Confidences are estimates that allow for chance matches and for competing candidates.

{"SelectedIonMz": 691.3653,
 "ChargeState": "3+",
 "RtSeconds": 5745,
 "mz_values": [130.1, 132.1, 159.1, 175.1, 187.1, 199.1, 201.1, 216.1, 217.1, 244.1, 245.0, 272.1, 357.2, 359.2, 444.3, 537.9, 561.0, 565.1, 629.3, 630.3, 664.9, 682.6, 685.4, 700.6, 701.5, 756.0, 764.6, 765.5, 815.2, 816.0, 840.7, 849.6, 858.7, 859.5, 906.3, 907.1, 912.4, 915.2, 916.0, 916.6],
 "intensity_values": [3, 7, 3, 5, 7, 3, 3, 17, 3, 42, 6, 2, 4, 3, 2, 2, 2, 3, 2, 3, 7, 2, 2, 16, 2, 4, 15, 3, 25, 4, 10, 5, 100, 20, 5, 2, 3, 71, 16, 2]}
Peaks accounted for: 175.1 = y1 +R, 359.2 = y3 +AL, 565.1 = y9²⁺, 629.3 = y10²⁺ +E, 664.9 = y11²⁺ +A, 700.6 = y12²⁺ +A, 764.6 = y13²⁺ +Q, 858.7 = y15²⁺ +ST, 915.2 = y16²⁺ +L, 244.1 = b2 +GW, 357.2 = b3 +L, 444.3 = b4 +S, 216.1 = a2, 815.2 = y14²⁺ or b8, 159.1 = Imm-W
First choice: GWLSTQAAELERELEALR
Estimated probability: 0.99
Modified residues: none
Monoisotopic mass: 2071.0698 Da
Share of listed intensity explained: 72%
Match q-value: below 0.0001
Source protein: Nestin (Nes, Q6P5H2)
Neutral mass: 2071.074 Da
Order not fixed by the main ion series: G1-W2, L10-E15, A16-L17

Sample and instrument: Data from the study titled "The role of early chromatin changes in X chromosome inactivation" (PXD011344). Sample species: Mus musculus. The sample: strain: TX1072 female embryonic stem cell line or derived clone; material: embryonic stem cell nuclear extract; extract: anti-FLAG immunoprecipitation, on-bead digest. Peptides were produced with trypsin as the protease. The peptide ions were fragmented by HCD; the mass spectrometer was Orbitrap Fusion. Fragments were measured at unit resolution, so match them within 0.5 m/z.